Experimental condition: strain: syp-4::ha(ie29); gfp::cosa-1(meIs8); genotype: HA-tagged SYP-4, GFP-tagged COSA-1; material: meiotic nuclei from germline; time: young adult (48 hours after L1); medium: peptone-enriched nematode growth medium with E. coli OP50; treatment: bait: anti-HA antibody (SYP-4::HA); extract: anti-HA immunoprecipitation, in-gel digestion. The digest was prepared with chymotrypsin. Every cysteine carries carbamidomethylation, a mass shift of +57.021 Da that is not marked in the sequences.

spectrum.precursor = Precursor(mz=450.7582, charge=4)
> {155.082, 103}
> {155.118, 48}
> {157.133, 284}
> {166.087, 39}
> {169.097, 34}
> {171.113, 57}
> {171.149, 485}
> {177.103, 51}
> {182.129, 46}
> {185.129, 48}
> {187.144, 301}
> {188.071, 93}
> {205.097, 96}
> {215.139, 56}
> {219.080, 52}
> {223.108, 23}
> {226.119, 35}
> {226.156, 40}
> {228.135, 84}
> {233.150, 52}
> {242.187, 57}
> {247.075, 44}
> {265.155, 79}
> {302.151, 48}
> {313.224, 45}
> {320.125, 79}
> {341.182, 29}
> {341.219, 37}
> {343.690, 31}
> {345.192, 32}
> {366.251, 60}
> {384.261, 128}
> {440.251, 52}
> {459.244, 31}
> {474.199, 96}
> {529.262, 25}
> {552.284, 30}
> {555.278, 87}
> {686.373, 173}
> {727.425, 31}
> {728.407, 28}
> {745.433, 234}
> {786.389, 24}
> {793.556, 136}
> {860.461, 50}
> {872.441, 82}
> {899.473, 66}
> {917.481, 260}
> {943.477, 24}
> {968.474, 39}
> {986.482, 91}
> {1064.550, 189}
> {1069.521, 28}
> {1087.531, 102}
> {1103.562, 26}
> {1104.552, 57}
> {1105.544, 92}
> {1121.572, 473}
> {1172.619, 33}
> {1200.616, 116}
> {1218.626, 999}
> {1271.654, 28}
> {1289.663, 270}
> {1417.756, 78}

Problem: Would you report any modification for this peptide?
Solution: No modification to report.

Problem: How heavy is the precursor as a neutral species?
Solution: Computed: 1799.004 Da. Method: (m/z − 1.00728) × 4.

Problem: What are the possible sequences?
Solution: VVAIKAPGFGDNRKNTL (very high, 99%)

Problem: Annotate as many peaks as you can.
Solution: 155.08 (int PG); 157.13 (int AI-CO); 169.10 (int AP); 171.11 (int VA); 171.15 (a2); 177.10 (int GF-CO); 185.13 (int AI); 205.10 (int GF); 215.14 (y2-H2O); 226.12 (int APG); 233.15 (y2); 242.19 (a3); 302.15 (int PGF); 313.22 (int AIK); 320.13 (int FGD); 384.26 (int AIKA); 459.24 (y8(2+)); 474.20 (int PGFGD); 552.28 (y10-H2O(2+)); 727.43 (b14(2+)); 728.41 (y6-NH3); 745.43 (y6); 860.46 (y7); 899.47 (y8-H2O); 917.48 (y8); 1064.55 (y9); 1103.56 (y10-H2O); 1104.55 (y10-NH3); 1121.57 (y10); 1200.62 (y11-H2O); 1218.63 (y11); 1271.65 (y12-H2O); 1289.66 (y12); 1417.76 (y13)

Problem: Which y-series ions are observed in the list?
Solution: y2, y6, y7, y8, y9, y10, y11, y12 and y13.